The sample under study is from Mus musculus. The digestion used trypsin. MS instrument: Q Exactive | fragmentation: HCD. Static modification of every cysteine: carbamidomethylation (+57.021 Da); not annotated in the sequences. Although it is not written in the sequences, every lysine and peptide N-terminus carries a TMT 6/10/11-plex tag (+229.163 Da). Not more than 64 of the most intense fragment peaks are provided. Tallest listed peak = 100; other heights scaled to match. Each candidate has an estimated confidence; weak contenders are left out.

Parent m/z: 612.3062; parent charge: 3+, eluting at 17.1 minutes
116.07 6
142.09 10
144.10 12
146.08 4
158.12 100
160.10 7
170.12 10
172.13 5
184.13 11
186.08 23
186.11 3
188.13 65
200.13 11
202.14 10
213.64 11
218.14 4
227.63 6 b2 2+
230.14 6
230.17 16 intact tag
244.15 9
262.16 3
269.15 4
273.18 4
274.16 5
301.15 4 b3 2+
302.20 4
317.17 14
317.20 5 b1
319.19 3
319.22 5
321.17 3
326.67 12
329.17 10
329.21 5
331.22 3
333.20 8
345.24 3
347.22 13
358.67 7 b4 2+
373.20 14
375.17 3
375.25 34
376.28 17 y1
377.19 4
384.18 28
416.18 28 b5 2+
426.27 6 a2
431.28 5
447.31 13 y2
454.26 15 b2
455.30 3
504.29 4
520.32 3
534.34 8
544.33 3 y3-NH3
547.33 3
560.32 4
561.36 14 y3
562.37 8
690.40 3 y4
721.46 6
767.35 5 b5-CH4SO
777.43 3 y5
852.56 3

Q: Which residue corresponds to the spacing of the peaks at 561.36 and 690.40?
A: Spacing 129.04 -> glutamate (E), residue mass 129.04.

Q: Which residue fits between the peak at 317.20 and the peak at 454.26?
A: Gap 137.06: histidine (H), residue mass 137.06.

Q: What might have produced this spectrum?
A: SHM[Oxidation]DDLNSENAK
How sure: very strong, 99%